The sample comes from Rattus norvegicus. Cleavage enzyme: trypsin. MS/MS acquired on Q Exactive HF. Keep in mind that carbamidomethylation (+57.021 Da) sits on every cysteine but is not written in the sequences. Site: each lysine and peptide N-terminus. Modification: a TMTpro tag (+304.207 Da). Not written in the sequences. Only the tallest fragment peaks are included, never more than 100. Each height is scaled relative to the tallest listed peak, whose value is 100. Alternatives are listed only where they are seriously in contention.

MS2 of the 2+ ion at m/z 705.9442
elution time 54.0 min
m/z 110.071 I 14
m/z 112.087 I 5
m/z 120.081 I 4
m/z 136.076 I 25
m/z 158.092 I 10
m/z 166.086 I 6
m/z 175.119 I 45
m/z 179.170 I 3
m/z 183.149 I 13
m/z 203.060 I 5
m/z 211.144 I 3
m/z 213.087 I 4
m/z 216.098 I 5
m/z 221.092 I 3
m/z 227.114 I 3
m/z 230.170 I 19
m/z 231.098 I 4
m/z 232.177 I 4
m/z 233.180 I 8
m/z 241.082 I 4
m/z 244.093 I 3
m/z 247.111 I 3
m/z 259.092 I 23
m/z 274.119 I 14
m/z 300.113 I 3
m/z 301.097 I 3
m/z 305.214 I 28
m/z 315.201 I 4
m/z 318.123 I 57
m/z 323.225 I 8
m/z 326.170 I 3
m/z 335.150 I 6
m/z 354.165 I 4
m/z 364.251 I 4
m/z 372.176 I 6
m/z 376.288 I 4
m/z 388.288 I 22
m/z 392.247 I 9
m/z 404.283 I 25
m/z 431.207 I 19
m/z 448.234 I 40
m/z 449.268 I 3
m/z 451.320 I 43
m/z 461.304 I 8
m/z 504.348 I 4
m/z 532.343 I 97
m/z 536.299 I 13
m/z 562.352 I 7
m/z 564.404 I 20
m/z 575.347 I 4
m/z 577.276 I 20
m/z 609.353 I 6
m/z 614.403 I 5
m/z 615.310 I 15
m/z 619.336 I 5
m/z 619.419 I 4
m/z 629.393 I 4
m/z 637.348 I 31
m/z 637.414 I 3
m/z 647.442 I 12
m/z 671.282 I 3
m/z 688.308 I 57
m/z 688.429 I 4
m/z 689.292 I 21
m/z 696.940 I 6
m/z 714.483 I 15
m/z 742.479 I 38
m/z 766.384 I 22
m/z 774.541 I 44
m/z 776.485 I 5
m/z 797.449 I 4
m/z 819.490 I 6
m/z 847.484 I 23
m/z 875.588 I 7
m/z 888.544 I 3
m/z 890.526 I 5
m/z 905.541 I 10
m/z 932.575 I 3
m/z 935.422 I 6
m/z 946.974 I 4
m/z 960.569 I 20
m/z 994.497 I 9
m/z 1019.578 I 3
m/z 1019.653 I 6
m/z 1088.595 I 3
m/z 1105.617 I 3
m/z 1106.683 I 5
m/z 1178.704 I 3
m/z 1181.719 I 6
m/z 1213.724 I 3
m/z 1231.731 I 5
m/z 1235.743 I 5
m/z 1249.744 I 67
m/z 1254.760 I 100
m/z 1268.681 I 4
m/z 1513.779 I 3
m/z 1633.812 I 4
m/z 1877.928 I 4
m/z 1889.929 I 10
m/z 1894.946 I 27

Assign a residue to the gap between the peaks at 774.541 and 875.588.
Gap 101.047: threonine (T), residue mass 101.048.

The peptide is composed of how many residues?
The peptide is 8 residues long.

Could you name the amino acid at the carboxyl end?
K, that is, lysine.

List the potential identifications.
SGSTPILK [99%]

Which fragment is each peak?
305.214: intact tag
364.251: a1
392.247: b1
449.268: b2
451.320: y1
536.299: b3
564.404: y2
609.353: a4
619.336: b4-H2O
637.348: b4
696.940: prec-H2O++
774.541: y4
819.490: a6
847.484: b6
875.588: y5
932.575: a7
960.569: b7

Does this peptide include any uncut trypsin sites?
Missed sites: 0.